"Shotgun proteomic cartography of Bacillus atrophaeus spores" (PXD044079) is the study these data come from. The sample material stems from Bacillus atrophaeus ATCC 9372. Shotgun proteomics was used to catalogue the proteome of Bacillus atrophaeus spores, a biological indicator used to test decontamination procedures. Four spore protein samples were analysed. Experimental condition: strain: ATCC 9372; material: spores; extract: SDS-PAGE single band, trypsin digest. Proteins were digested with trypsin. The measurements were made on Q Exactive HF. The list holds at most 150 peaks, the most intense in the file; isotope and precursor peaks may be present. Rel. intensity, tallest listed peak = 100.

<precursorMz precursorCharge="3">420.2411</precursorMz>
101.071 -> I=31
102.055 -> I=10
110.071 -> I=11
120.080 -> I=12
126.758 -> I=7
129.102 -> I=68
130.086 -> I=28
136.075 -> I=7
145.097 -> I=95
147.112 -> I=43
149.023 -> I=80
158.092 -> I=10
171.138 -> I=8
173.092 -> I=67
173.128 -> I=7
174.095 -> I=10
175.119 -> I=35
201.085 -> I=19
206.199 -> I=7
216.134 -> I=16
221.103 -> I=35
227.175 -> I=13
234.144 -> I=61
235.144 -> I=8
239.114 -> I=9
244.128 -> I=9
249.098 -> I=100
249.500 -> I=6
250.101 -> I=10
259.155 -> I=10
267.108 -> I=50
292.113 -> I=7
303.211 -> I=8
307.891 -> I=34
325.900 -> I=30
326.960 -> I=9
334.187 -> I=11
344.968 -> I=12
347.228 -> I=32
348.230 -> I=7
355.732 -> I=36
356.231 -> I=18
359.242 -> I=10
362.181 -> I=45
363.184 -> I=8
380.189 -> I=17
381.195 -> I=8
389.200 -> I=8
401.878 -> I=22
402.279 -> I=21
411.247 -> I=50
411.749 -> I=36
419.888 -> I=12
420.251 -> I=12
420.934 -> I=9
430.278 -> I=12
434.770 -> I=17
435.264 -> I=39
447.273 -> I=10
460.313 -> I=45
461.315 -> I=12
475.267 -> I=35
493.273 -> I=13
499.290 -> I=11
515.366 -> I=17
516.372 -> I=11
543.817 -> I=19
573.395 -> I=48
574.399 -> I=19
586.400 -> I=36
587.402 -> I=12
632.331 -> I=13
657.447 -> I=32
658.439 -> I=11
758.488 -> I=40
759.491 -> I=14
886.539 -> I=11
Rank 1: TAAEQTAAIVKR
Confidence: 99%
Modified residues: none; Formula: C53H95N17O18; Monoisotopic mass: 1257.7041 Da; Precursor mass error: -2.1 ppm; Backbone bonds with an ion: 10 of 11
Fragment matches: {"101.071": "imm Q", "102.055": "imm E", "145.097": "a2", "158.092": "y1-NH3", "173.092": "b2", "174.095": "b2 isotope", "175.119": "y1", "216.134": "a3", "244.128": "b3", "303.211": "y2", "402.279": "y3", "434.770": "y8-H2O^2+", "435.264": "y8-NH3^2+", "499.290": "y9-H2O^2+", "515.366": "y4", "516.372": "y4 isotope", "543.817": "y10^2+", "586.400": "y5", "587.402": "y5 isotope", "657.447": "y6", "758.488": "y7", "759.491": "y7 isotope", "886.539": "y8"}
Probable co-eluting peptide: EHILLSK, charge 2, m/z 420.25; its peaks: y1 147.112, y2 234.144, b2 267.108, y3 347.228, b3 380.189, y4 460.313, b4 493.273, y5 573.395